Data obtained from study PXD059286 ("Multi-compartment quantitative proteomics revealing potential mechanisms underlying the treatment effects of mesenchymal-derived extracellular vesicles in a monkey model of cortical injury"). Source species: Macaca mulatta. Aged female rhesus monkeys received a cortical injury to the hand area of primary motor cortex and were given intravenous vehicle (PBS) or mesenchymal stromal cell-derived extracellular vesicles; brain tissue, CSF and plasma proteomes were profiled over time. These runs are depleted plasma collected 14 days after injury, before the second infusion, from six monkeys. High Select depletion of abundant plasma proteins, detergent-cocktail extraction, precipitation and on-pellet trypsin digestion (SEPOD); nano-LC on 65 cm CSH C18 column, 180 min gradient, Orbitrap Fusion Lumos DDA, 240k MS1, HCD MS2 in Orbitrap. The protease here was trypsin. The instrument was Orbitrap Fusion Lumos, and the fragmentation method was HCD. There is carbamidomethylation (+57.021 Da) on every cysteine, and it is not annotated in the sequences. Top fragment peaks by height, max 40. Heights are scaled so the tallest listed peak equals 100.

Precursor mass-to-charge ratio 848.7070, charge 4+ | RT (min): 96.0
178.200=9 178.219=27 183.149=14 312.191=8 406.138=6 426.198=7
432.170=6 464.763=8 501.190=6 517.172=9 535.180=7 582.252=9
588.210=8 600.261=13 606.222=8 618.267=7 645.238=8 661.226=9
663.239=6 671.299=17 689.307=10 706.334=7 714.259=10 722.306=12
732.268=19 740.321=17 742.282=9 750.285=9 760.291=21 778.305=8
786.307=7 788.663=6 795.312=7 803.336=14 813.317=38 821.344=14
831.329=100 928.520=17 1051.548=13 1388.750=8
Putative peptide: KIPITYDNGFLFIHTDKPVYTPDQSVKVR
Est. probability: 60%
Observed mass: 3390.799 Da
Assignments: [(464.763, "y8^2+"), (928.520, "y8"), (1388.750, "y12")]